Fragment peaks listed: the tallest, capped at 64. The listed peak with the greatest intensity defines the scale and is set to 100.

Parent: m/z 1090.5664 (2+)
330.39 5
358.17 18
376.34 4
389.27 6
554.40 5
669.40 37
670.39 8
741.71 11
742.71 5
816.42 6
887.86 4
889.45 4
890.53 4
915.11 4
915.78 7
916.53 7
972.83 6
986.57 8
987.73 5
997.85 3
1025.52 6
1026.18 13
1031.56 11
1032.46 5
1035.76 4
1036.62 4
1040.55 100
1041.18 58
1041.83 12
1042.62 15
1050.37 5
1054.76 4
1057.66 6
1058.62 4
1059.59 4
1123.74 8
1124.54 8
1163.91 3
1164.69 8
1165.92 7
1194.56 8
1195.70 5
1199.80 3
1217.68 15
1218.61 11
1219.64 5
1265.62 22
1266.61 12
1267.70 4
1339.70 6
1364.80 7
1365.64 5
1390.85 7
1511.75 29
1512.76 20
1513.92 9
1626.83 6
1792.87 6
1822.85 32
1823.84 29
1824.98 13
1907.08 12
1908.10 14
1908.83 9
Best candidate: [TMT6plex]-QPVDFVAASFVQSADDVR
Assignment confidence: 99%
Close rivals: n/a
Modifications: a TMT 6/10/11-plex tag on the N-terminus; Formula: C94[13C]4H151N24[15N]O31; Share of listed intensity explained: 57%; Bond coverage: 11 of 17; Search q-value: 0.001; Neutral mass: 2179.118 Da
Peaks accounted for: {"330.39": "a1", "358.17": "b1", "389.27": "y3", "554.40": "b3", "669.40": "b4", "670.39": "b4 isotope", "816.42": "b5", "889.45": "y8", "986.57": "b7", "987.73": "b7 isotope", "1040.55": "b8-NH3", "1057.66": "b8", "1058.62": "b8 isotope", "1194.56": "y11", "1195.70": "y11 isotope", "1265.62": "y12", "1266.61": "y12 isotope", "1364.80": "y13", "1365.64": "y13 isotope", "1390.85": "b11", "1511.75": "y14", "1512.76": "y14 isotope", "1626.83": "y15", "1822.85": "y17", "1823.84": "y17 isotope", "1907.08": "b16", "1908.10": "b16 isotope"}

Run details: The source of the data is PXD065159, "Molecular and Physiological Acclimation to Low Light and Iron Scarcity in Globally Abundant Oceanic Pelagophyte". Derived from Pelagomonas calceolata. Cell pellets lysed, proteins reduced, alkylated, trypsin digested, C18 desalted, TMT10plex labelled with pooled reference channels, five sets fractionated by high-pH C18 and analysed on an LTQ Orbitrap Velos. Sample details: strain: CCMP1756; material: cells; medium: Aquil synthetic seawater; mixed conditions: iron replete, deplete and resupply at high and low light, day and night, plus pooled reference; fraction: 10. The proteins were cleaved with trypsin. Instrument: LTQ Orbitrap Velos, CID. Fragments were measured at unit resolution, so match them within 0.5 m/z.